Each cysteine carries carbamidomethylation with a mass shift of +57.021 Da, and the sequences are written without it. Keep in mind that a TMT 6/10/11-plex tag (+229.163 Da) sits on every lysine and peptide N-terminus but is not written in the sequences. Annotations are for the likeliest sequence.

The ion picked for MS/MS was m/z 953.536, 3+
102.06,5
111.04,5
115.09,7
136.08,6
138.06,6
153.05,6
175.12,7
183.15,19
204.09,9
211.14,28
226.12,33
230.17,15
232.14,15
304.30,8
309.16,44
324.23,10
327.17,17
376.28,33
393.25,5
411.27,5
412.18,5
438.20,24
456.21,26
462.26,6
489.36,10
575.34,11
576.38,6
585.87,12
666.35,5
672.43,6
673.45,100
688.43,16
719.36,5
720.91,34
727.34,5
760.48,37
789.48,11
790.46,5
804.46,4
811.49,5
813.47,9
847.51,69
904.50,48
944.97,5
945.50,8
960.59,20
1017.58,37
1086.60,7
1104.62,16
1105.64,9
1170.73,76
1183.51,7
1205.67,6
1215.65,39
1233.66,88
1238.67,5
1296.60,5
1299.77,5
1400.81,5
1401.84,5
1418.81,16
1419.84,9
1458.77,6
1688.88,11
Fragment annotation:
| m/z | ion |
|---|---|
| 376.28 | y1 +K |
| 489.36 | y2 +L |
| 673.45 | y4 +PS |
| 760.48 | y5 +S |
| 847.51 | y6 +S |
| 960.59 | y7 +L |
| 1170.73 | y9 +PL |
| 585.87 | y9(2+) |
| 1299.77 | y10 +E |
| 1400.81 | y11 +T |
| 813.47 | y13(2+) +PQ |
| 462.26 | b2 +TM |
| 575.34 | b3 +L |
| 688.43 | b4 +L |
| 789.48 | b5 +T |
| 904.50 | b6 +D |
| 1017.58 | b7 +I |
| 1104.62 | b8 +S |
| 1233.66 | b9 +E |
| 1458.77 | b11 +PQ |
| 1688.88 | b13 +TE |
| 804.46 | y13-H2O(2+) |
| 1086.60 | b8-H2O |
| 1215.65 | b9-H2O |
| 1205.67 | a9 |
| 183.15 | PL-CO internal |
| 211.14 | PL internal |
| 226.12 | PQ internal |
| 309.16 | PQT-H2O internal |
| 324.23 | PLL internal |
| 327.17 | PQT internal |
| 456.21 | EPQT internal |
| 666.35 | PQTEPL internal |
| 102.06 | Imm-E |
| 230.17 | cleaved tag |
Candidates, best first:
1) TMLLTDISEPQTEPLLSSPSLK (prob. 0.99)
PTMs: only the fixed ones | Calculated monoisotopic mass: 2857.5764 Da | Cleavages seen: 17 of 21 | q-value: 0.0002 | Source protein: AT hook containing transcription factor 1 (Ahctf1, A0A0G2K160) | Location: 2149-2170 | Taxon: Rattus norvegicus | Measured neutral mass: 2857.586 Da | Order not shown by the fragments: T1-M2, P10-Q11, P14-L15, P19-S20

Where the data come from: Sample from Rattus norvegicus. The sample: material: adenohypophysis; multiplexed conditions: negative control and GnRH (gonadorelin) treated. Digested with trypsin. The mass spectrometer used was Q Exactive HF, with HCD as the fragmentation method.